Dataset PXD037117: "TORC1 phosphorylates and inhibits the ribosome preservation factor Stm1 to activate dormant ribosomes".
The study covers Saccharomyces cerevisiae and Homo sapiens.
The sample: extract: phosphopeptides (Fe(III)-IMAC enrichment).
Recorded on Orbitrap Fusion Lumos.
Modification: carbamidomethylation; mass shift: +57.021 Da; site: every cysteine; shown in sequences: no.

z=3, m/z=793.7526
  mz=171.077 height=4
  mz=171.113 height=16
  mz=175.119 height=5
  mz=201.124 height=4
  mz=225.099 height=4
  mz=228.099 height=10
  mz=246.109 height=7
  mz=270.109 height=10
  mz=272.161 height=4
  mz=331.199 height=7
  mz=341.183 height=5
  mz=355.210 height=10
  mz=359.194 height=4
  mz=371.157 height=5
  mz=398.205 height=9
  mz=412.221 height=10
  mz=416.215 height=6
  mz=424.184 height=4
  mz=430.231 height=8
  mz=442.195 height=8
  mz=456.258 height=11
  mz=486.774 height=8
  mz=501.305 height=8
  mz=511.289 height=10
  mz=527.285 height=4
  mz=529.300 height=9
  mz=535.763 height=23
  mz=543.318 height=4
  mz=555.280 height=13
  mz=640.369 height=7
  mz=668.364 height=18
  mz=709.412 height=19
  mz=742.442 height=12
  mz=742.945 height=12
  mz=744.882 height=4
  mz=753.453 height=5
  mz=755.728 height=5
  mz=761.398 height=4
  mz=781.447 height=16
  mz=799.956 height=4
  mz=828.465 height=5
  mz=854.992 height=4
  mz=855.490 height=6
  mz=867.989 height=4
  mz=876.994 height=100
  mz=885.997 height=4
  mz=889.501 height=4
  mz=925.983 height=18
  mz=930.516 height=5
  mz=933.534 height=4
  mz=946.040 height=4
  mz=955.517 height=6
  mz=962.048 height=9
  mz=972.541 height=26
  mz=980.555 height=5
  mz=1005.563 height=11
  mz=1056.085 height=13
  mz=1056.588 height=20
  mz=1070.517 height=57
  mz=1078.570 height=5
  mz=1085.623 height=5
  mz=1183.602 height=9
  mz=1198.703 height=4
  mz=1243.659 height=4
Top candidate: AVTSGLPGDTALLLPPS[Phospho]PRPSPR
How sure: 98%
Molecular formula: C102H172N29O34P
Calculated mass: 2378.2359 Da
Error: +0.0 ppm
Share of listed intensity explained: 78%
Bonds covered: 10 of 22
Peak assignments: y1 = 175.12, y4 = 456.26, y6 = 709.41, y6^2 = 355.21, y9 = 1070.52, y9^2 = 535.76, y10 = 1183.60, y17^2 = 925.98, b2 = 171.11, b3 = 272.16, b4 = 359.19, b5 = 416.22, b6 = 529.30, y9-H3PO4 = 972.54, y9-H3PO4^2 = 486.77, y10-H3PO4 = 1085.62, y10-H3PO4^2 = 543.32, y11-H3PO4 = 1198.70, y14-H3PO4^2 = 742.44, y15-H3PO4^2 = 799.96, y16-H3PO4^2 = 828.47, y17-H3PO4^2 = 876.99, y18-H3PO4^2 = 933.53, y21-H3PO4^2 = 1056.09, b4-H2O = 341.18, b5-H2O = 398.21, b6-H2O = 511.29, b20-H3PO4^2 = 962.05, b21-H3PO4^2 = 1005.56, a4 = 331.20, a6 = 501.31, int(VT) = 201.12, int(TSG-H2O) = 228.10, int(TSG) = 246.11, int(PGD) = 270.11, int(PGDT) = 371.16, int(PGDTA) = 442.20, int(PGDTAL) = 555.28, y14-H3PO4^2 isotope = 742.95, y21-H3PO4^2 isotope = 1056.59